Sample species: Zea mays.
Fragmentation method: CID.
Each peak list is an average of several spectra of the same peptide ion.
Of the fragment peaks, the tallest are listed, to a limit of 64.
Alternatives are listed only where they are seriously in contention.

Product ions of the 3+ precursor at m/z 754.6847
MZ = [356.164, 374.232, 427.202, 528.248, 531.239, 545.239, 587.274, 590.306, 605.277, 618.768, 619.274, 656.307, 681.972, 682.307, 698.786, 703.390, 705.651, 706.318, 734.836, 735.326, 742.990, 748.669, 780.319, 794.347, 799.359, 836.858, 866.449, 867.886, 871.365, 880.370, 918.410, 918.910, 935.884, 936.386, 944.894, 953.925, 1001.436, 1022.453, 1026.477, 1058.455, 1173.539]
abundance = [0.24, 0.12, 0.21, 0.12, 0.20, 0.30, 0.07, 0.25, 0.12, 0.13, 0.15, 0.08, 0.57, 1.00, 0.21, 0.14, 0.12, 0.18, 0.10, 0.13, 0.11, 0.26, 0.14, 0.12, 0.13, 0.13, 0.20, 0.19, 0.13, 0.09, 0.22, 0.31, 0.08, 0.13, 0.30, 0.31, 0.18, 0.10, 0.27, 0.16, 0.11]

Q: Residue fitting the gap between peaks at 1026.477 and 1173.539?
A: For a gap of 147.062, the match is phenylalanine (F), with residue mass 147.068.

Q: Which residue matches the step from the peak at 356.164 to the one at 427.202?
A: A gap of 71.038 fits alanine (A), residue mass 71.037.

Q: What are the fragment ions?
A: 374.232: y3; 590.306: y5; 703.390: y6; 866.449: y7; 1026.477: y8; 1173.539: y9; 587.274: y9(2+); 734.836: y12(2+); 799.359: y13(2+); 867.886: y14(2+); 918.410: y15(2+); 953.925: y16(2+); 1022.453: y17(2+); 681.972: y17(3+); 705.651: y18(3+); 356.164: b3; 427.202: b4; 528.248: b5; 794.347: b7; 545.239: b10(2+); 618.768: b11(2+); 698.786: b12(2+); 780.319: b13(2+); 836.858: b14(2+); 880.370: b15(2+); 944.894: b16(2+); 1001.436: b17(2+); 1058.455: b18(2+); 871.365: b15-H2O(2+); 935.884: b16-H2O(2+); 748.669: precursor-H2O(3+); 619.274: b11(2+) 13C; 682.307: y17(3+) 13C; 735.326: y12(2+) 13C; 918.910: y15(2+) 13C; 936.386: b16-H2O(2+) 13C

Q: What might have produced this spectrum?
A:
* FAHATHETGHFC[Carbamidomethyl]YISEINK - 0.99